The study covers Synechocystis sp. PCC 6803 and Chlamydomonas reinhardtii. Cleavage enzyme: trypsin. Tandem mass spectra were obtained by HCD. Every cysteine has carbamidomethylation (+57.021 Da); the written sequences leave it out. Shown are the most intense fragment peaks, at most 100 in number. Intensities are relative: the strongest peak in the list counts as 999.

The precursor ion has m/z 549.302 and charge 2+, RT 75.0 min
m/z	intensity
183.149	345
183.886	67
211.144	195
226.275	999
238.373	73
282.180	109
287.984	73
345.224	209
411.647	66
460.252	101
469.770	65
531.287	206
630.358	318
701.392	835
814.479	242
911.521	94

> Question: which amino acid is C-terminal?
The residue is arginine (R).

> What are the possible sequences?
ADPLAVADLGR
Posterior probability: 0.99
Could also be: none in contention

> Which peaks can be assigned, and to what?
183.149 internal PL-CO | 211.144 internal PL | 282.180 internal PLA | 345.224 y3 | 460.252 y4 | 531.287 y5 | 630.358 y6 | 701.392 y7 | 814.479 y8 | 911.521 y9

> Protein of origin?
Bms1-type G domain-containing protein (CHLRE_16g673700v5, A0A2K3CVJ5, Chlamydomonas reinhardtii), residues 158 to 168.

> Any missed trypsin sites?
There are none.